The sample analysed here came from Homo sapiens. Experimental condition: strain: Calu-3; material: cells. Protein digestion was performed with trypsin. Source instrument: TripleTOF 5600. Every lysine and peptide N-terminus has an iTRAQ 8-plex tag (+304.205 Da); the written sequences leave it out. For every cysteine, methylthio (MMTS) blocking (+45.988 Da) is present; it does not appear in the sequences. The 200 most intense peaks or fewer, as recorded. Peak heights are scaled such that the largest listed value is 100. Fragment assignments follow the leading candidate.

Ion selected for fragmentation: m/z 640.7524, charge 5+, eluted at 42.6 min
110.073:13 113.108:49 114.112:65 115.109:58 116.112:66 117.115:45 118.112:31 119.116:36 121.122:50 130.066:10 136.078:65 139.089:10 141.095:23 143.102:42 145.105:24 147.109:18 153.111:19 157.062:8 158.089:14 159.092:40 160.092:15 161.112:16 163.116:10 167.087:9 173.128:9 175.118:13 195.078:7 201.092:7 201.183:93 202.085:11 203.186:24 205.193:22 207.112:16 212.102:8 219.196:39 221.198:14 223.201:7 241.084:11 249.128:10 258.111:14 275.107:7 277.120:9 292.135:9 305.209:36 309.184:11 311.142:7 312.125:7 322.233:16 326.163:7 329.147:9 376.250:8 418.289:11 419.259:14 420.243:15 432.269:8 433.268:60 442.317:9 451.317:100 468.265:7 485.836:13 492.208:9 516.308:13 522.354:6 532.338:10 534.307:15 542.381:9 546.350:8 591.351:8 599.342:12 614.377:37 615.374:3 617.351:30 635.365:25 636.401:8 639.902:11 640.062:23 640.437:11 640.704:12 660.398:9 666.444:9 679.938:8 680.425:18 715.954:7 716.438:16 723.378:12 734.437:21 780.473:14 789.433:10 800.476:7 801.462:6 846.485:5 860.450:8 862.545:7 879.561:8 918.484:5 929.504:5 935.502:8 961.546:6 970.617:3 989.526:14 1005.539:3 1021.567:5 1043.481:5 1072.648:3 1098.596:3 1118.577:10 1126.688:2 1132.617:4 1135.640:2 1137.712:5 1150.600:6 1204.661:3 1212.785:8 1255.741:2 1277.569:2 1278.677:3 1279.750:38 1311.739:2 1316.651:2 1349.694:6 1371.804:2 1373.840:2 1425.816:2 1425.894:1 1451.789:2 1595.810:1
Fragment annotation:
y1+: 451.317
reporter ion: 116.112
Y immonium: 136.078
reporter ion: 114.112
b1+: 433.268
reporter ion: 115.109
reporter ion: 121.122
reporter ion: 113.108
reporter ion: 117.115
reporter ion: 119.116
reporter ion: 118.112
b3-H2O+: 617.351
b3+: 635.365
b4+: 734.437
y6++: 680.425
b4-H2O+: 716.438
y8++: 780.473
b2-H2O+: 516.308
y3++: 485.836
int(AYQE): 492.208
int(QEA): 329.147
y2++: 442.317
y4++: 542.381
b6+: 935.502
y5+: 1212.785
y7++: 715.954
y11++: 961.546
b8+: 1150.600
b10+: 1349.694
b6-NH3+: 918.484
b9+: 1278.677
Best hit: QTTVSNSQQAYQEAFEISKK
Posterior probability: 99%
Molecular formula: C119[13C]21H227N36[15N]3O45; Calculated monoisotopic mass: 3198.7289 Da; Precursor mass error: -1.0 ppm; Explained intensity: 43%; Cleavages seen: 15 of 19; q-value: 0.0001; Protein match: 14-3-3 protein beta/alpha (YWHAB, P31946)